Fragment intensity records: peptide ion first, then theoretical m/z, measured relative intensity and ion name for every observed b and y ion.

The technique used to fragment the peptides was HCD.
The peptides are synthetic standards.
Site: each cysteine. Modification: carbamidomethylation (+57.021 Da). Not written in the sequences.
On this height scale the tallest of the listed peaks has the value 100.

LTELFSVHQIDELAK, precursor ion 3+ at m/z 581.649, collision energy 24
147.113 2 y(1)
215.139 27 b(2)
218.150 2 y(2)
344.182 7 b(3)
457.266 3 b(4)
460.277 3 y(4)
477.256 4 y(8)++
526.790 3 y(9)++
570.306 15 y(10)++
575.304 2 y(5)
643.841 39 y(11)++
688.388 2 y(6)
700.383 30 y(12)++
764.904 100 y(13)++
815.428 58 y(14)++
816.446 17 y(7)
953.505 6 y(8)
1052.573 1 y(9)
1139.605 2 y(10)

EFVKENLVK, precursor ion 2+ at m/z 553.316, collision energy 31
147.113 86 y(1)
246.181 27 y(2)
277.118 61 b(2)
359.265 4 y(3)
365.727 18 y(6)++
376.187 5 b(3)
415.261 29 y(7)++
473.308 19 y(4)
488.795 33 y(8)++
504.282 3 b(4)
602.351 52 y(5)
633.324 4 b(5)
730.446 100 y(6)
747.367 19 b(6)
829.514 73 y(7)
860.451 33 b(7)
959.520 10 b(8)
976.583 3 y(8)

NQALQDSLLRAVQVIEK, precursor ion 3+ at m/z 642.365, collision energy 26
147.113 2 y(1)
243.109 24 b(2)
276.155 2 y(2)
314.146 12 b(3)
389.239 2 y(3)
427.230 2 b(4)
471.790 1 y(8)++
528.332 2 y(9)++
616.366 1 y(5)
628.390 7 y(11)++
685.904 15 y(12)++
749.933 33 y(13)++
768.928 1 b(14)++
806.475 50 y(14)++
841.994 100 y(15)++
906.023 2 y(16)++